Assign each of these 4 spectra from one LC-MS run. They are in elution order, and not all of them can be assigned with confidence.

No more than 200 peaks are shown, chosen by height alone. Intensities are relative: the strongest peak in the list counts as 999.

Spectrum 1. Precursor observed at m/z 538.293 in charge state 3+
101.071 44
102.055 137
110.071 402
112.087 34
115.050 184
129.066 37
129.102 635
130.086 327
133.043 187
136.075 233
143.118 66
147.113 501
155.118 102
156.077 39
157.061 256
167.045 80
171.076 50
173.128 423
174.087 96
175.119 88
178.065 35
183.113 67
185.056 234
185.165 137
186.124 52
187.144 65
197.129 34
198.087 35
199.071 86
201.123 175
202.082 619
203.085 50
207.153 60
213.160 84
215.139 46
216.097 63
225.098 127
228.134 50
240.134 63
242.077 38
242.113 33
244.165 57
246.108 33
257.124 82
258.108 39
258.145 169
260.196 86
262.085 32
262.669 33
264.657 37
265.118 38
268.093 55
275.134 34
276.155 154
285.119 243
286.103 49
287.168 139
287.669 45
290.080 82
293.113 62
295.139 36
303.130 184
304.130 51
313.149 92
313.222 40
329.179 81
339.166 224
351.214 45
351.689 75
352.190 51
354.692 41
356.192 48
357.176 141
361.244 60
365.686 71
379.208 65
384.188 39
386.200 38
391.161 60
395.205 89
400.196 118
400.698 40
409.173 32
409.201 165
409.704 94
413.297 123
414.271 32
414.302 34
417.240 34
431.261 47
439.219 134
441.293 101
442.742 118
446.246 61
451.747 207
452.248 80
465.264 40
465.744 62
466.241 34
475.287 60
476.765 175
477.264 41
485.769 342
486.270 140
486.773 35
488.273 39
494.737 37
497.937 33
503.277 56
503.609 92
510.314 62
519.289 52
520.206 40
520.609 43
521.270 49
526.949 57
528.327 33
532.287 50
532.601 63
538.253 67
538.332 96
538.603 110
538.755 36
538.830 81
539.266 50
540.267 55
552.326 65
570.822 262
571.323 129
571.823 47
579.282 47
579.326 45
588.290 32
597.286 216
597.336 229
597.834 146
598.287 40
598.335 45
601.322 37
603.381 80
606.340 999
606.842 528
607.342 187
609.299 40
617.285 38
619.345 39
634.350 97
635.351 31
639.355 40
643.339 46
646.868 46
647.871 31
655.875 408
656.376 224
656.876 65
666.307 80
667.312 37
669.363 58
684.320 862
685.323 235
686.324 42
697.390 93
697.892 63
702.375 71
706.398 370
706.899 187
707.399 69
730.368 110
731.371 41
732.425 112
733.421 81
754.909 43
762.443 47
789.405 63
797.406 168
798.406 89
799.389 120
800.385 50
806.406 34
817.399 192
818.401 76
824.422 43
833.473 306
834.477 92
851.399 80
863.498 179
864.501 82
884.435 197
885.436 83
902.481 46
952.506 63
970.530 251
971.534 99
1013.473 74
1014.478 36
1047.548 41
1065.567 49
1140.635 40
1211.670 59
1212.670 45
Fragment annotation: 101.07 int. AG-CO; 102.06 imm E; 110.07 imm H; 129.07 int. AG; 129.10 y1-H2O; 130.09 y1-NH3; 147.11 y1; 173.13 int. TV-CO; 174.09 a2; 183.11 int. TV-H2O; 185.06 b2-NH3; 187.14 int. TL-CO; 197.13 int. TL-H2O; 198.09 int. NT-H2O; 201.12 int. TV; 202.08 b2; 203.09 b2 iso1; 215.14 int. TL; 216.10 int. NT; 228.13 int. VAG; 240.13 int. EK-H2O; 258.15 int. EK; 260.20 y2; 275.13 a3; 285.12 b3-H2O; 286.10 b3-NH3; 303.13 b3; 304.13 b3 iso1; 329.18 int. NTL; 361.24 y3; 379.21 int. AGIH; 384.19 b4-H2O; 386.20 int. NTVA; 417.24 y7^2+; 475.29 y4; 476.77 y8-H2O^2+; 477.26 y8-H2O^2+ iso1; 485.77 y8^2+; 486.27 y8^2+ iso1; 486.77 y8^2+ iso2; 532.29 prec-H2O^3+; 570.82 y10^2+; 571.32 y10^2+ iso1; 571.82 y10^2+ iso2; 597.34 y11-H2O^2+; 597.83 y11-H2O^2+ iso1; 598.34 y11-H2O^2+ iso2; 603.38 y5; 606.34 y11^2+; 606.84 y11^2+ iso1; 607.34 y11^2+ iso2; 643.34 b7; 646.87 y12-H2O^2+; 655.88 y12^2+; 656.38 y12^2+ iso1; 656.88 y12^2+ iso2; 697.39 y13-H2O^2+; 697.89 y13-H2O^2+ iso1; 706.40 y13^2+; 706.90 y13^2+ iso1; 707.40 y13^2+ iso2; 732.43 y6; 754.91 y14-NH3^2+; 833.47 y7; 834.48 y7 iso1; 970.53 y8; 971.53 y8 iso1; 1140.64 y10; 1211.67 y11; 1212.67 y11 iso1
Likeliest peptide: SNTVAGIHTEKNTLK, probability 99%
Formula: C68H117N21O24; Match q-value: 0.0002

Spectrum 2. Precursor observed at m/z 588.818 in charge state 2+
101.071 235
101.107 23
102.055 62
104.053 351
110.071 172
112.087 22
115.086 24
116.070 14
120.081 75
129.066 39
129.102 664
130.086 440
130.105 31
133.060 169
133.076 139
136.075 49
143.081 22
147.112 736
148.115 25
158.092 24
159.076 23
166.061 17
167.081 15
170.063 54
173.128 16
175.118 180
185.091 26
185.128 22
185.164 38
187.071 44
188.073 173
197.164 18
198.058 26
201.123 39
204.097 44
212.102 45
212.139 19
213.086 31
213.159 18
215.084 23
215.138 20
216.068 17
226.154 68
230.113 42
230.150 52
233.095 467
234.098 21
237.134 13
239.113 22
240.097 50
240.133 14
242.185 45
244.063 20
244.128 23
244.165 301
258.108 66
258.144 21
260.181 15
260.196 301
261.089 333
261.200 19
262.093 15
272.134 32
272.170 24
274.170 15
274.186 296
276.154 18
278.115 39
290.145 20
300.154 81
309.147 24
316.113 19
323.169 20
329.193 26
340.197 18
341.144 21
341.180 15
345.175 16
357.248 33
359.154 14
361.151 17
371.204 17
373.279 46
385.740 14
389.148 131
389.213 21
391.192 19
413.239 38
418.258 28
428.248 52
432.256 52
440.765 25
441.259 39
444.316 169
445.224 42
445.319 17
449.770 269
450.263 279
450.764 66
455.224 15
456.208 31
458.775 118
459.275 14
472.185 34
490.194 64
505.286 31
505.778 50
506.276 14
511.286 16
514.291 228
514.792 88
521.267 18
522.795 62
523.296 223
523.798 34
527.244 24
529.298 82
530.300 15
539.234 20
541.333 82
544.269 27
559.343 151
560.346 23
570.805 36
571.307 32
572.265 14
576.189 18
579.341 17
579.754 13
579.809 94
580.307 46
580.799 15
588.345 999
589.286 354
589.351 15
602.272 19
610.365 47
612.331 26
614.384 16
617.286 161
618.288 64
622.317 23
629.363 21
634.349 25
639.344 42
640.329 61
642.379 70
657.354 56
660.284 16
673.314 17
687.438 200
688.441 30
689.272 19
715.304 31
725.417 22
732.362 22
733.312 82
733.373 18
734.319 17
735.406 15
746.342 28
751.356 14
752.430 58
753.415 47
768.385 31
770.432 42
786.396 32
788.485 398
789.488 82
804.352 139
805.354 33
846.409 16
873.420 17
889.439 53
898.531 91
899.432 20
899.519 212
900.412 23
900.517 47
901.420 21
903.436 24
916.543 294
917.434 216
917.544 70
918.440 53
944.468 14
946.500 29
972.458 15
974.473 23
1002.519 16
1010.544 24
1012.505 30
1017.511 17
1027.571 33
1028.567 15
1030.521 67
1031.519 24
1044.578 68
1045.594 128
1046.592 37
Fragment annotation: 101.07 imm Q; 101.11 imm K; 102.06 imm E; 104.05 imm M; 129.10 y1-H2O; 130.09 y1-NH3; 130.11 y1-H2O iso1; 147.11 y1; 148.12 y1 iso1; 159.08 int. DA-CO; 185.13 int. AL; 187.07 int. DA; 212.10 int. QT-H2O; 212.14 int. TK-H2O; 230.11 int. QT; 230.15 int. TK; 233.10 a2; 234.10 a2 iso1; 240.10 int. EQ-H2O; 242.19 y2-H2O; 244.13 int. KD; 258.11 int. EQ; 260.20 y2; 261.09 b2; 261.20 y2 iso1; 262.09 b2 iso1; 300.15 int. DAL; 341.14 int. EQT-H2O; 345.18 int. TKD; 359.15 int. EQT; 361.15 a3; 373.28 y3; 385.74 y7-H2O^2+; 389.15 b3; 413.24 int. DALL; 428.25 int. KDAL; 444.32 y4; 445.32 y4 iso1; 449.77 y8-H2O^2+; 450.26 y8-NH3^2+; 450.76 y8-NH3^2+ iso1; 458.78 y8^2+; 459.28 y8^2+ iso1; 472.19 b4-H2O; 490.19 b4; 514.29 y9-H2O^2+; 514.79 y9-H2O^2+ iso1; 523.30 y9^2+; 523.80 y9^2+ iso1; 541.33 y5-H2O; 559.34 y5; 560.35 y5 iso1; 579.81 prec-H2O^2+; 580.31 prec-H2O^2+ iso1; 687.44 y6; 688.44 y6 iso1; 715.30 b6-H2O; 733.31 b6; 734.32 b6 iso1; 788.49 y7; 789.49 y7 iso1; 804.35 b7; 805.35 b7 iso1; 889.44 a8; 898.53 y8-H2O; 899.43 b8-H2O; 899.52 y8-NH3; 900.41 b8-NH3; 900.52 y8-NH3 iso1; 901.42 b8-NH3 iso1; 916.54 y8; 917.43 b8; 917.54 y8 iso1; 918.44 b8 iso1; 1002.52 a9; 1012.51 b9-H2O; 1027.57 y9-H2O; 1028.57 y9-H2O iso1; 1030.52 b9; 1031.52 b9 iso1; 1045.59 y9; 1046.59 y9 iso1
Likeliest peptide: MEQTKDALLK, probability 99%
Formula: C50H89N13O17S; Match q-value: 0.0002

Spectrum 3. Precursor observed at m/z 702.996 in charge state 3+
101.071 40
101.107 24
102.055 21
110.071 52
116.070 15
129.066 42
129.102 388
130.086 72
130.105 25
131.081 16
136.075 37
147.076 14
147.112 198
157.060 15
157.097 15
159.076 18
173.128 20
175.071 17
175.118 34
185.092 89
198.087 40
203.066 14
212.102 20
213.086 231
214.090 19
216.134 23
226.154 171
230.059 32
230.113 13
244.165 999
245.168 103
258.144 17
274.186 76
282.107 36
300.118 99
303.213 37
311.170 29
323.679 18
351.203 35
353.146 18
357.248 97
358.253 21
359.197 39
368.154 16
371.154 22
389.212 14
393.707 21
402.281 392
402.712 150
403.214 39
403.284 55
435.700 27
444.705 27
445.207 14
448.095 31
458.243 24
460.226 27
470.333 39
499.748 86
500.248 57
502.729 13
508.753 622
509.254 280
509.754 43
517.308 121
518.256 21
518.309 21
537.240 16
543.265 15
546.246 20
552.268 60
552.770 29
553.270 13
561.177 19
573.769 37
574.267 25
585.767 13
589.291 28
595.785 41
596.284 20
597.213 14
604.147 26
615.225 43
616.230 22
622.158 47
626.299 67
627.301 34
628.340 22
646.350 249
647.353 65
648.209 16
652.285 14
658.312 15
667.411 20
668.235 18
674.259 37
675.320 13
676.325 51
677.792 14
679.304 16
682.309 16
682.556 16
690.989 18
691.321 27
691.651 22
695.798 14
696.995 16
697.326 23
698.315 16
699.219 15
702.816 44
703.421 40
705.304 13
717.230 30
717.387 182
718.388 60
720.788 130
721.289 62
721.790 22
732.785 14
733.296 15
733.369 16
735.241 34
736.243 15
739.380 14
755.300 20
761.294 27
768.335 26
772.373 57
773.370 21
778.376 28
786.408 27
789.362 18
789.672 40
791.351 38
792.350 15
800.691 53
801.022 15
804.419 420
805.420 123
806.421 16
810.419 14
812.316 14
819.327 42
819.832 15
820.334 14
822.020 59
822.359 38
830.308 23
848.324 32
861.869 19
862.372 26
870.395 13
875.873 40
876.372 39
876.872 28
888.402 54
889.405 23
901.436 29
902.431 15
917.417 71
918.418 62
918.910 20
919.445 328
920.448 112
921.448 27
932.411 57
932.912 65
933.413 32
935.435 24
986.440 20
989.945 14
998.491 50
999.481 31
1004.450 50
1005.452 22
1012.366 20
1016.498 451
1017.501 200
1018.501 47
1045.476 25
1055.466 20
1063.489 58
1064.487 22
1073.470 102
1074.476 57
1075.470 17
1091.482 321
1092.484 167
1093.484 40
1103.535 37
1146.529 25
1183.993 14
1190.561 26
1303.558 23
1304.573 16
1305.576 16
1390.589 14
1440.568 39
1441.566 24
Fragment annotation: 101.07 imm Q; 102.06 imm E; 159.08 a2; 175.12 y1; 460.23 y7^2+; 499.75 y8-H2O^2+; 500.25 y8-H2O^2+ iso1; 502.73 b10^2+; 508.75 y8^2+; 509.25 y8^2+ iso1; 509.75 y8^2+ iso2; 537.24 b11-H2O^2+; 543.27 y9-H2O^2+; 546.25 b11^2+; 552.27 y9^2+; 552.77 y9^2+ iso1; 553.27 y9^2+ iso2; 585.77 b12-H2O^2+; 595.79 y10^2+; 596.28 y10^2+ iso1; 697.00 prec-H2O^3+; 697.33 prec-NH3^3+; 901.44 y7-H2O; 917.42 b9; 918.42 b9 iso1; 919.45 y7; 920.45 y7 iso1; 921.45 y7 iso2; 986.44 b10-H2O; 998.49 y8-H2O; 999.48 y8-NH3; 1004.45 b10; 1005.45 b10 iso1; 1016.50 y8; 1017.50 y8 iso1; 1018.50 y8 iso2; 1073.47 b11-H2O; 1074.48 b11-H2O iso1; 1075.47 b11-H2O iso2; 1091.48 b11; 1092.48 b11 iso1; 1093.48 b11 iso2; 1103.54 y9; 1190.56 y10
Likeliest peptide: GESELDAKSSSPQEATEWR, probability 35%

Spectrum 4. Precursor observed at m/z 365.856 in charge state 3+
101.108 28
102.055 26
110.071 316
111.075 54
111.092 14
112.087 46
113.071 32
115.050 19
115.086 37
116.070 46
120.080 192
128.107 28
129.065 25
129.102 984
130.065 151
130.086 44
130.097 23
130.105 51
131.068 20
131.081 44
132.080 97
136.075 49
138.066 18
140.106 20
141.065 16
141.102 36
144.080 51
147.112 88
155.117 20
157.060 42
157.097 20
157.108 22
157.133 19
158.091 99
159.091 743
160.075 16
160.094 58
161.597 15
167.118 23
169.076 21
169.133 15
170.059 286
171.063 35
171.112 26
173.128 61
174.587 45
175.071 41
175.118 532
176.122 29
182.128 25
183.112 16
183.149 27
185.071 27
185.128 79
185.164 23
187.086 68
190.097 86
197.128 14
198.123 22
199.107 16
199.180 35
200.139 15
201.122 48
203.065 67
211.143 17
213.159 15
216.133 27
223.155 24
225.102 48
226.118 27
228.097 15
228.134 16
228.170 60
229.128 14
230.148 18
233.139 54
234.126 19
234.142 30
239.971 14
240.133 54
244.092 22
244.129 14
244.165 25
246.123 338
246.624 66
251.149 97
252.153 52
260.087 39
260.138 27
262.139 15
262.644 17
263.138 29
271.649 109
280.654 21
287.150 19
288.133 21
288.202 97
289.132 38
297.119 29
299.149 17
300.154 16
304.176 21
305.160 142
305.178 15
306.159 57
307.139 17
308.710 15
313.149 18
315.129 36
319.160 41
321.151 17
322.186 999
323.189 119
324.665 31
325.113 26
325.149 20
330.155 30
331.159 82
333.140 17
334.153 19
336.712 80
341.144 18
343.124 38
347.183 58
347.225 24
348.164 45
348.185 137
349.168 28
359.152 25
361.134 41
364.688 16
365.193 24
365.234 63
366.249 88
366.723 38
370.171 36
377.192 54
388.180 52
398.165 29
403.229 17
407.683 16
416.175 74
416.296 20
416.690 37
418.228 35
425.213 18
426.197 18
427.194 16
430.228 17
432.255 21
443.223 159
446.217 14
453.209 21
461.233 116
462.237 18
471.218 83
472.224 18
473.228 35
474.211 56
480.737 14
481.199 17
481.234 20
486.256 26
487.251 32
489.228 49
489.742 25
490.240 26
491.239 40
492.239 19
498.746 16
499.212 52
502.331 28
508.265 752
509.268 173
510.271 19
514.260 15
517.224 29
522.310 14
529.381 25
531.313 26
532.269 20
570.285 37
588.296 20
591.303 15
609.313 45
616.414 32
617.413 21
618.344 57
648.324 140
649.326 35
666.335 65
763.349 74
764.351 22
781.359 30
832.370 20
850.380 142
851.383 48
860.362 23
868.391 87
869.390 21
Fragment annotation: 101.11 imm K; 112.09 imm R-NH3; 120.08 imm F; 157.11 y1-H2O; 158.09 y1-NH3; 159.09 imm W; 160.09 imm W iso1; 161.60 y2^2+; 175.07 int. SD-CO; 175.12 y1; 176.12 y1 iso1; 198.12 int. KS-H2O; 203.07 int. SD; 211.14 b2-NH3; 216.13 int. KS; 228.17 b2; 244.13 b5^2+; 246.12 y3-NH3^2+; 246.62 y3-NH3^2+ iso1; 260.09 int. SDG; 260.14 int. TW-CO; 288.13 int. TW; 304.18 y2-H2O; 305.16 y4^2+; 306.16 int. WF-CO; 313.15 int. KSD-H2O; 322.19 y2; 323.19 y2 iso1; 324.67 y5-H2O^2+; 331.16 int. KSD; 334.15 int. WF; 361.13 int. SDGT; 388.18 int. KSDG; 430.23 b4; 487.25 b5; 489.74 y8-H2O^2+; 490.24 y8-H2O^2+ iso1; 491.24 y3-NH3; 492.24 y3-NH3 iso1; 498.75 y8^2+; 508.27 y3; 509.27 y3 iso1; 510.27 y3 iso2; 570.29 b6-H2O; 588.30 b6; 591.30 y4-H2O; 609.31 y4; 648.32 y5-H2O; 649.33 y5-H2O iso1; 666.34 y5; 763.35 y6-H2O; 764.35 y6-H2O iso1; 781.36 y6; 850.38 y7-H2O; 851.38 y7-H2O iso1; 868.39 y7; 869.39 y7 iso1
Likeliest peptide: VKSDGTWFR, probability 99%
Formula: C50H74N14O14; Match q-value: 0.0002

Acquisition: The proteins were cleaved with trypsin. The instrument used was Q Exactive HF-X.